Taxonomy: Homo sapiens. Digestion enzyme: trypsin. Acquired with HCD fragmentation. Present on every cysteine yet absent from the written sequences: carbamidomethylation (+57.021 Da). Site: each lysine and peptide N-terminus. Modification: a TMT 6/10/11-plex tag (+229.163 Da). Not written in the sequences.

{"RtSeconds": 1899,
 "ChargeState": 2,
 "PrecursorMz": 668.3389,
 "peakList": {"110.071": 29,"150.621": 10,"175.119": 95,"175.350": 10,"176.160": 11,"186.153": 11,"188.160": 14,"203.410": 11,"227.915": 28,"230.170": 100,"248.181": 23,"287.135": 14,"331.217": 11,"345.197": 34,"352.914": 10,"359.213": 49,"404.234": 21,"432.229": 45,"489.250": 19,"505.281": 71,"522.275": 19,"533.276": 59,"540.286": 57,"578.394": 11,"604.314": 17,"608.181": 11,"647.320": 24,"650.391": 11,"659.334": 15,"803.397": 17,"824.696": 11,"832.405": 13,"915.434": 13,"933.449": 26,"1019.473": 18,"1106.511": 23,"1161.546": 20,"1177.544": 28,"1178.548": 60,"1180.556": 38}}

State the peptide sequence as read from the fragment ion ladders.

Precursor: m/z 668.3389; charge: 2+; neutral mass: 1334.663 Da.

From the C-terminus, the y series, with water plus one proton (19.018) as its origin:
y1 175.119: +156.101 = R
y ion 803.397: +628.278 = an unassigned stretch
y ion 1019.473: +216.076 = a gap consistent with D + T, or E + S
From the final y ion to the whole peptide (MH+): 316.20 = S with the terminal +229.16

b ions: N-terminus first, starting mass one proton (1.007):
b2 404.234: +403.227 = a mass that would fit S + S, after taking off the terminal +229.16
b3 533.276: +129.042 = E
b4 647.320: +114.044 = N
b6 832.405: +185.085 = a gap consistent with A + N, or G + Q
b7 933.449: +101.044 = T
b9 1161.546: +228.097 = a gap consistent with D + L/I, or E + V, or M + P, or N + N
Delta mass, final b ion to full peptide (MH+ minus water): 156.11 = R

Joining the ladders at b 404.234 and y 1019.473: 87.03 = S

These steps get as far as SSEN[gap 185.085]T[gap 228.097]R, leaving the gaps open.

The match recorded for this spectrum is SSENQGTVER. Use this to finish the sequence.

QG weighs 185.080, for the gap of 185.085.
VE weighs 228.111, for the gap of 228.097.
Whole peptide: calculated 1334.663 Da, measured 1334.663.

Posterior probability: 99%
Assigned peaks: 175.12 y1 | 230.17 intact tag | 287.14 y2-17 | 404.23 b2 | 505.28 a3 | 533.28 b3 | 647.32 b4 | 659.33 parent-18(2+) | 803.40 y7 | 832.41 b6 | 915.43 b7-18 | 933.45 b7 | 1019.47 y9 | 1161.55 b9